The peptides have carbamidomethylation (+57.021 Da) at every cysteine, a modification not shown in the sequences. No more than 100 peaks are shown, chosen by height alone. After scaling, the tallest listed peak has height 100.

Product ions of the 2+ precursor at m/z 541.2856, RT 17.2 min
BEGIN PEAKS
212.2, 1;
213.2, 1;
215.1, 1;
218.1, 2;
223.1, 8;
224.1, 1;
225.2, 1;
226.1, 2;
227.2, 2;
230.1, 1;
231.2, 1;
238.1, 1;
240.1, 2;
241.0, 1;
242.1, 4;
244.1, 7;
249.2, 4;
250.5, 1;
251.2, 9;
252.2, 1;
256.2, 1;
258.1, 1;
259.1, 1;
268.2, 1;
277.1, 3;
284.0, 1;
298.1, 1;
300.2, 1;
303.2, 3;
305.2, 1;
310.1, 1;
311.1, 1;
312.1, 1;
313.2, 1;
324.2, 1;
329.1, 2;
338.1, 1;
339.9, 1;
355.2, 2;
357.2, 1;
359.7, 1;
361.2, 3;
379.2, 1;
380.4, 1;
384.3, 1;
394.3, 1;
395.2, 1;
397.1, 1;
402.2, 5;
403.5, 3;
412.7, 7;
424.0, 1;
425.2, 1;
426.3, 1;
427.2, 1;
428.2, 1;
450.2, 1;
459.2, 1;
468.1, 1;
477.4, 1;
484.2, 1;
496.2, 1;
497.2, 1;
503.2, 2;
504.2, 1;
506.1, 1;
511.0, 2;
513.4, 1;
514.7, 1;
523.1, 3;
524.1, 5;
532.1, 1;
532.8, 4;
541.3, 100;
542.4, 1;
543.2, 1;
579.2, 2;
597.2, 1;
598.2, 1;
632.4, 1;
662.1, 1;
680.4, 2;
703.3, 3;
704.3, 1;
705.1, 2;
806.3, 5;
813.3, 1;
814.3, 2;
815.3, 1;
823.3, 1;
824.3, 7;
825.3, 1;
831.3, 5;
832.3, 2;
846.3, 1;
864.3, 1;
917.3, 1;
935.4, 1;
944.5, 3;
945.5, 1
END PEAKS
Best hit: HLQAETPSAK
Certainty: very strong, 99%
Chemical formula: C46H76N14O16 | Calculated mass: 1080.5564 Da | Mass error: +0.3 ppm | Source protein: Serine/threonine-protein kinase PrkC (prkC, O34507) | Protein positions: 222-231 | Measured neutral mass: 1080.557 Da
Peak annotations: [(251.2, "b2"), (223.1, "a2"), (831.3, "y8"), (402.2, "y4"), (703.3, "y7"), (944.5, "y9"), (361.2, "b3-H2O"), (218.1, "y2"), (832.3, "y8 M+1"), (503.2, "y5"), (579.2, "b5"), (379.2, "b3"), (935.4, "b9"), (450.2, "b4"), (846.3, "b8-H2O"), (945.5, "y9 M+1"), (305.2, "y3"), (504.2, "y5 M+1"), (632.4, "y6"), (864.3, "b8"), (704.3, "y7 M+1")]

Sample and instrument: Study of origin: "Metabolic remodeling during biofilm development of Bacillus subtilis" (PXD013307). The sample originates from Bacillus subtilis subsp. subtilis NCIB 3610 = ATCC 6051 = DSM 10. Conditions of this sample: strain: NCIB 3610; material: pellicle biofilm cells; time: 32 h. Peptides were produced with trypsin as the protease. Precursors were fragmented using HCD. The fragment scans are low resolution (about ±0.5 m/z).